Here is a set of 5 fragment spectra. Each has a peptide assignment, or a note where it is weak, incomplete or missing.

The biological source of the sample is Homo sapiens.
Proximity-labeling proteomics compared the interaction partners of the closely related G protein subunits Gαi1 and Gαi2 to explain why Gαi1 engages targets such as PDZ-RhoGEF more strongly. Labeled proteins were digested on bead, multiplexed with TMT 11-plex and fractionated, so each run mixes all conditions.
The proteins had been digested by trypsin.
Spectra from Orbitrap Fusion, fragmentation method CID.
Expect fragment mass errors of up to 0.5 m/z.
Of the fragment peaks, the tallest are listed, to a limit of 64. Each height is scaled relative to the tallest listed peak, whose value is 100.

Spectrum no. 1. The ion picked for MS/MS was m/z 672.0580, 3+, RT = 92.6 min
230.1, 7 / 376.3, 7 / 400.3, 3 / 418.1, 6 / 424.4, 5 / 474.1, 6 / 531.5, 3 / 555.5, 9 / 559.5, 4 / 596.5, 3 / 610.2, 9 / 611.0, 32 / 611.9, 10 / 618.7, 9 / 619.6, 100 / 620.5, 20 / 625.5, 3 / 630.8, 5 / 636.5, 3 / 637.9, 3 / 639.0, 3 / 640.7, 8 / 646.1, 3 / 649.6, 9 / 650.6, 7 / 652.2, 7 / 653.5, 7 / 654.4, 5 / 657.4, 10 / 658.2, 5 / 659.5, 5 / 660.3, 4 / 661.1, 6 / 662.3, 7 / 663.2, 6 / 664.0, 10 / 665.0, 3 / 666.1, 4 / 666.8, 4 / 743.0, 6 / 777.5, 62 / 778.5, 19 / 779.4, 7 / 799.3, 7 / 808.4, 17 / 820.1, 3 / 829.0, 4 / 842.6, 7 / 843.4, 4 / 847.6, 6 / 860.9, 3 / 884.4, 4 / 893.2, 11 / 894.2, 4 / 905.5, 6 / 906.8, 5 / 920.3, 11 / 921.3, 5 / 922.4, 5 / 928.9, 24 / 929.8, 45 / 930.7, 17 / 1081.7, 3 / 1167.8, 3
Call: [TMT6plex]-TSLMN[Deamidated]QYVNK[TMT6plex]K[TMT6plex]
How sure: secure
Chemical formula: C81[13C]12H155N18[15N]3O25S; Calculated mass: 2013.1537 Da; Error: -0.8 ppm
Fragment ions:
230.1, 7 [?] / 376.3, 7 [y1+] / 400.3, 3 [b2-H2O+] / 418.1, 6 [b2+] / 424.4, 5 [?] / 474.1, 6 [?] / 531.5, 3 [b3+] / 555.5, 9 [y5++] / 559.5, 4 [?] / 596.5, 3 [?] / 610.2, 9 [?] / 611.0, 32 [?] / 611.9, 10 [?] / 618.7, 9 [?] / 619.6, 100 [y6++] / 620.5, 20 [?] / 625.5, 3 [?] / 630.8, 5 [?] / 636.5, 3 [?] / 637.9, 3 [?] / 639.0, 3 [?] / 640.7, 8 [?] / 646.1, 3 [?] / 649.6, 9 [?] / 650.6, 7 [?] / 652.2, 7 [?] / 653.5, 7 [?] / 654.4, 5 [?] / 657.4, 10 [?] / 658.2, 5 [?] / 659.5, 5 [?] / 660.3, 4 [?] / 661.1, 6 [?] / 662.3, 7 [b4+] / 663.2, 6 [?] / 664.0, 10 [?] / 665.0, 3 [?] / 666.1, 4 [?] / 666.8, 4 [?] / 743.0, 6 [?] / 777.5, 62 [b5+] / 778.5, 19 [b5+ 13C] / 779.4, 7 [?] / 799.3, 7 [?] / 808.4, 17 [?] / 820.1, 3 [b10++] / 829.0, 4 [?] / 842.6, 7 [y10++] / 843.4, 4 [?] / 847.6, 6 [y3+] / 860.9, 3 [?] / 884.4, 4 [?] / 893.2, 11 [?] / 894.2, 4 [?] / 905.5, 6 [b6+] / 906.8, 5 [?] / 920.3, 11 [?] / 921.3, 5 [?] / 922.4, 5 [?] / 928.9, 24 [?] / 929.8, 45 [y4-NH3+] / 930.7, 17 [y4-NH3+ 13C] / 1081.7, 3 [?] / 1167.8, 3 [b8+]

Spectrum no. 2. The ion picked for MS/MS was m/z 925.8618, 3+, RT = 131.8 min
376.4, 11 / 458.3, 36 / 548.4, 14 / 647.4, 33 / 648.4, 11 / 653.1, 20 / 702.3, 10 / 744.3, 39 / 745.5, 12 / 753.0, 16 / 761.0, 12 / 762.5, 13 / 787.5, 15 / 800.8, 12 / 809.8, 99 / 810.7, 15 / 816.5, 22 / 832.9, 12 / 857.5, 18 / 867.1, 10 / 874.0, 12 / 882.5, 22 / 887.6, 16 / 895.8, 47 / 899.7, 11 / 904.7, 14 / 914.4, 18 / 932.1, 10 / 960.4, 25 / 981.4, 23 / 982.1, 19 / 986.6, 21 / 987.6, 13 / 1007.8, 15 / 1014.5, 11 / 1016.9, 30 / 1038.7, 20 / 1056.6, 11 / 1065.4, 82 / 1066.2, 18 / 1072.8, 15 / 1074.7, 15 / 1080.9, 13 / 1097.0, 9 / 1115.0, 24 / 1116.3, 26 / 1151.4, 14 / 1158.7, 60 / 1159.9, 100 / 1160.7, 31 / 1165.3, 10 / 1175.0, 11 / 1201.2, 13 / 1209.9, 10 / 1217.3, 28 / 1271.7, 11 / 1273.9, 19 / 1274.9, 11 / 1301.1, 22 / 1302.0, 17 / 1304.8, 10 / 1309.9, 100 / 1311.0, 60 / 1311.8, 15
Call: [TMT6plex]-LDGVQ[Deamidated]LEGDLSLADK[TMT6plex]DVTAK[TMT6plex]
How sure: favoured
Competing matches: [TMT6plex]-LDGVQLEGDLSLADK[TMT6plex]DVTAK[TMT6plex] via the M+1 peak (outside chance)
Fragment ions, taking the likeliest candidate:
376.4, 11 [y1+] / 458.3, 36 [b2+] / 548.4, 14 [y3+] / 647.4, 33 [y4+] / 648.4, 11 [y4+ 13C] / 653.1, 20 [?] / 702.3, 10 [?] / 744.3, 39 [?] / 745.5, 12 [?] / 753.0, 16 [?] / 761.0, 12 [?] / 762.5, 13 [y5+] / 787.5, 15 [?] / 800.8, 12 [?] / 809.8, 99 [y11++] / 810.7, 15 [?] / 816.5, 22 [?] / 832.9, 12 [?] / 857.5, 18 [?] / 867.1, 10 [?] / 874.0, 12 [?] / 882.5, 22 [?] / 887.6, 16 [?] / 895.8, 47 [y13++] / 899.7, 11 [?] / 904.7, 14 [?] / 914.4, 18 [?] / 932.1, 10 [?] / 960.4, 25 [?] / 981.4, 23 [?] / 982.1, 19 [?] / 986.6, 21 [?] / 987.6, 13 [?] / 1007.8, 15 [b15++] / 1014.5, 11 [?] / 1016.9, 30 [?] / 1038.7, 20 [?] / 1056.6, 11 [?] / 1065.4, 82 [b16++] / 1066.2, 18 [?] / 1072.8, 15 [?] / 1074.7, 15 [?] / 1080.9, 13 [?] / 1097.0, 9 [?] / 1115.0, 24 [b17++] / 1116.3, 26 [?] / 1151.4, 14 [?] / 1158.7, 60 [?] / 1159.9, 100 [y18++] / 1160.7, 31 [?] / 1165.3, 10 [b18++] / 1175.0, 11 [?] / 1201.2, 13 [?] / 1209.9, 10 [?] / 1217.3, 28 [y19++] / 1271.7, 11 [?] / 1273.9, 19 [?] / 1274.9, 11 [?] / 1301.1, 22 [?] / 1302.0, 17 [?] / 1304.8, 10 [?] / 1309.9, 100 [?] / 1311.0, 60 [?] / 1311.8, 15 [?]

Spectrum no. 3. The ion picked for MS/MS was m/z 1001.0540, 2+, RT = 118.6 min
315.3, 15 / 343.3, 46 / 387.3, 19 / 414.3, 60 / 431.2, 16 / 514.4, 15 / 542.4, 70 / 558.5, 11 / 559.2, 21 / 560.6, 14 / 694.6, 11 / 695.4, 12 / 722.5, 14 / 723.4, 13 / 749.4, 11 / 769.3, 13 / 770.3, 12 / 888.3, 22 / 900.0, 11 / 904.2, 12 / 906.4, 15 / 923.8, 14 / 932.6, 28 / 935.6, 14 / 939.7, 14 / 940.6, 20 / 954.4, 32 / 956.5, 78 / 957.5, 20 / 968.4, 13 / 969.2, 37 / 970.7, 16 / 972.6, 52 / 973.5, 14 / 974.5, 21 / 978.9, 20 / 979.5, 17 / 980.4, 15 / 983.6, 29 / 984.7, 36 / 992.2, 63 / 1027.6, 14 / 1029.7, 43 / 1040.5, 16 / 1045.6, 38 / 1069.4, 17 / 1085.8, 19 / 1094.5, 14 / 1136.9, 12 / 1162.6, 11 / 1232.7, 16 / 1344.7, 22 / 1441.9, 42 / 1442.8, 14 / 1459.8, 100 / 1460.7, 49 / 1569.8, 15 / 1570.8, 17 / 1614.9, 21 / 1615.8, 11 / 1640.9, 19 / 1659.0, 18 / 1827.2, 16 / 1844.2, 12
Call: [TMT6plex]-IAQP[Oxidation]NYIPTQQDVLR
How sure: favoured
Fragment ions:
315.3, 15 [a1+] / 343.3, 46 [b1+] / 387.3, 19 [y3+] / 414.3, 60 [b2+] / 431.2, 16 [?] / 514.4, 15 [a3+] / 542.4, 70 [b3+] / 558.5, 11 [?] / 559.2, 21 [?] / 560.6, 14 [?] / 694.6, 11 [?] / 695.4, 12 [?] / 722.5, 14 [?] / 723.4, 13 [?] / 749.4, 11 [?] / 769.3, 13 [b5+] / 770.3, 12 [?] / 888.3, 22 [?] / 900.0, 11 [?] / 904.2, 12 [?] / 906.4, 15 [?] / 923.8, 14 [?] / 932.6, 28 [b6+] / 935.6, 14 [?] / 939.7, 14 [?] / 940.6, 20 [?] / 954.4, 32 [?] / 956.5, 78 [y8+] / 957.5, 20 [y8+ 13C] / 968.4, 13 [?] / 969.2, 37 [?] / 970.7, 16 [?] / 972.6, 52 [?] / 973.5, 14 [?] / 974.5, 21 [?] / 978.9, 20 [?] / 979.5, 17 [?] / 980.4, 15 [?] / 983.6, 29 [?] / 984.7, 36 [?] / 992.2, 63 [precursor-H2O++] / 1027.6, 14 [b7-H2O+] / 1029.7, 43 [?] / 1040.5, 16 [?] / 1045.6, 38 [b7+] / 1069.4, 17 [?] / 1085.8, 19 [?] / 1094.5, 14 [?] / 1136.9, 12 [?] / 1162.6, 11 [?] / 1232.7, 16 [y10+] / 1344.7, 22 [?] / 1441.9, 42 [?] / 1442.8, 14 [?] / 1459.8, 100 [y12+] / 1460.7, 49 [y12+ 13C] / 1569.8, 15 [y13-H2O+] / 1570.8, 17 [y13-NH3+] / 1614.9, 21 [b12+] / 1615.8, 11 [b12+ 13C] / 1640.9, 19 [y14-H2O+] / 1659.0, 18 [?] / 1827.2, 16 [?] / 1844.2, 12 [?]

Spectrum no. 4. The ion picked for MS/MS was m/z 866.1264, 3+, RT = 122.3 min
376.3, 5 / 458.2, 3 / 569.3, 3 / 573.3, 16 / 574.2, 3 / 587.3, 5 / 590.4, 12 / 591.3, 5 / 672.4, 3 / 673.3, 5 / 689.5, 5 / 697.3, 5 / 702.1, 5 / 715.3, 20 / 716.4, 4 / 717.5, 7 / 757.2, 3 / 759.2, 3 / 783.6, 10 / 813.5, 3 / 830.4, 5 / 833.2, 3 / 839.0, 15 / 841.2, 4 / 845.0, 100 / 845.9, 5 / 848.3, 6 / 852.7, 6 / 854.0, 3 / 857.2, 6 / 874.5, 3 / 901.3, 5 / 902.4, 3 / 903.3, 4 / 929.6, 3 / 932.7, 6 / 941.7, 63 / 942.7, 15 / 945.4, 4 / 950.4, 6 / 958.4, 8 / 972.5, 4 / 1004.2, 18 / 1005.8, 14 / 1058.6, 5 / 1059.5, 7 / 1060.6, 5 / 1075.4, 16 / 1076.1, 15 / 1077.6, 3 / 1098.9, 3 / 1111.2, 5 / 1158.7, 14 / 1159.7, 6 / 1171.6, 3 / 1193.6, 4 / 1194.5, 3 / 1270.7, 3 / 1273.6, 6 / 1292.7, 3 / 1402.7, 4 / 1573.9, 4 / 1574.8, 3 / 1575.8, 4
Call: ATDLSVQPPSADLEVQAGQVDVK[TMT6plex]
How sure: probable
Chemical formula: C109[13C]4H187N28[15N]O40; Calculated mass: 2595.3595 Da; Error: -0.8 ppm
Fragment ions:
376.3, 5 [y1+] / 458.2, 3 [?] / 569.3, 3 [b6-H2O+] / 573.3, 16 [y3-NH3+] / 574.2, 3 [y3-NH3+ 13C] / 587.3, 5 [b6+] / 590.4, 12 [y3+] / 591.3, 5 [y3+ 13C] / 672.4, 3 [?] / 673.3, 5 [?] / 689.5, 5 [y4+] / 697.3, 5 [b7-H2O+] / 702.1, 5 [?] / 715.3, 20 [b7+] / 716.4, 4 [b7+ 13C] / 717.5, 7 [?] / 757.2, 3 [?] / 759.2, 3 [?] / 783.6, 10 [?] / 813.5, 3 [?] / 830.4, 5 [?] / 833.2, 3 [?] / 839.0, 15 [?] / 841.2, 4 [?] / 845.0, 100 [y14++] / 845.9, 5 [?] / 848.3, 6 [?] / 852.7, 6 [?] / 854.0, 3 [?] / 857.2, 6 [?] / 874.5, 3 [y6+] / 901.3, 5 [?] / 902.4, 3 [?] / 903.3, 4 [?] / 929.6, 3 [?] / 932.7, 6 [?] / 941.7, 63 [y16++] / 942.7, 15 [?] / 945.4, 4 [?] / 950.4, 6 [?] / 958.4, 8 [?] / 972.5, 4 [?] / 1004.2, 18 [b20++] / 1005.8, 14 [y17++] / 1058.6, 5 [?] / 1059.5, 7 [?] / 1060.6, 5 [?] / 1075.4, 16 [?] / 1076.1, 15 [?] / 1077.6, 3 [?] / 1098.9, 3 [y19++] / 1111.2, 5 [b22++] / 1158.7, 14 [?] / 1159.7, 6 [?] / 1171.6, 3 [?] / 1193.6, 4 [?] / 1194.5, 3 [?] / 1270.7, 3 [?] / 1273.6, 6 [?] / 1292.7, 3 [?] / 1402.7, 4 [?] / 1573.9, 4 [?] / 1574.8, 3 [?] / 1575.8, 4 [?]

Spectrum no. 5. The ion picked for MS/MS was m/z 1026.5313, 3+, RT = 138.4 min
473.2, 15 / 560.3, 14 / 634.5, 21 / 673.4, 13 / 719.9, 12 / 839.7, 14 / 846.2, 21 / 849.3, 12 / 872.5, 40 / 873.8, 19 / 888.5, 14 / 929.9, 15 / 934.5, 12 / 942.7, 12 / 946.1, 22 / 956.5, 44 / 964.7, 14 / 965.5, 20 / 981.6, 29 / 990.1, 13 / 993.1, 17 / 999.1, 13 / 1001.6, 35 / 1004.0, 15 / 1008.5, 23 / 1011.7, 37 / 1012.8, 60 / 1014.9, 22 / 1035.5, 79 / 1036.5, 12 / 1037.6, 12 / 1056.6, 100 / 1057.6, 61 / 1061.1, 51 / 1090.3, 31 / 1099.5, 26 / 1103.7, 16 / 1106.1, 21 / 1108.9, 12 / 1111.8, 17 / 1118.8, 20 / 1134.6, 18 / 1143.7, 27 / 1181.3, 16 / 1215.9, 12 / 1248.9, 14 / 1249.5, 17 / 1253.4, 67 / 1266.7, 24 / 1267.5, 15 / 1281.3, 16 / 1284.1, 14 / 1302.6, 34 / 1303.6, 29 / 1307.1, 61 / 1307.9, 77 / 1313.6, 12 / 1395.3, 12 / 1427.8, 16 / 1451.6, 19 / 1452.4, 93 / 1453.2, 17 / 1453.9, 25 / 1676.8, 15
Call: [TMT6plex]-VTELQQQPLC[Carbamidomethyl]TSVN[Deamidated]TIYDNAVQGLR
How sure: outside chance
Competing matches: [TMT6plex]-VTELQQ[Deamidated]QPLC[Carbamidomethyl]TSVNTIYDNAVQGLR (outside chance); [TMT6plex]-VTELQ[Deamidated]QQPLC[Carbamidomethyl]TSVNTIYDNAVQGLR (outside chance); [TMT6plex]-VTELQQQ[Deamidated]PLC[Carbamidomethyl]TSVNTIYDNAVQGLR (outside chance)
Fragment ions, taking the likeliest candidate:
473.2, 15 [y4+] / 560.3, 14 [?] / 634.5, 21 [?] / 673.4, 13 [?] / 719.9, 12 [?] / 839.7, 14 [?] / 846.2, 21 [?] / 849.3, 12 [?] / 872.5, 40 [y8+] / 873.8, 19 [?] / 888.5, 14 [?] / 929.9, 15 [?] / 934.5, 12 [?] / 942.7, 12 [?] / 946.1, 22 [?] / 956.5, 44 [b15-H2O++] / 964.7, 14 [?] / 965.5, 20 [b15++] / 981.6, 29 [?] / 990.1, 13 [?] / 993.1, 17 [?] / 999.1, 13 [?] / 1001.6, 35 [?] / 1004.0, 15 [?] / 1008.5, 23 [?] / 1011.7, 37 [y18++] / 1012.8, 60 [?] / 1014.9, 22 [?] / 1035.5, 79 [y9+] / 1036.5, 12 [y9+ 13C] / 1037.6, 12 [?] / 1056.6, 100 [b7+] / 1057.6, 61 [b7+ 13C] / 1061.1, 51 [?] / 1090.3, 31 [?] / 1099.5, 26 [?] / 1103.7, 16 [b17++] / 1106.1, 21 [?] / 1108.9, 12 [?] / 1111.8, 17 [?] / 1118.8, 20 [?] / 1134.6, 18 [?] / 1143.7, 27 [?] / 1181.3, 16 [?] / 1215.9, 12 [?] / 1248.9, 14 [?] / 1249.5, 17 [y11+] / 1253.4, 67 [b20++] / 1266.7, 24 [b9+] / 1267.5, 15 [b9+ 13C] / 1281.3, 16 [?] / 1284.1, 14 [?] / 1302.6, 34 [?] / 1303.6, 29 [?] / 1307.1, 61 [?] / 1307.9, 77 [?] / 1313.6, 12 [?] / 1395.3, 12 [?] / 1427.8, 16 [?] / 1451.6, 19 [?] / 1452.4, 93 [b24++] / 1453.2, 17 [?] / 1453.9, 25 [?] / 1676.8, 15 [?]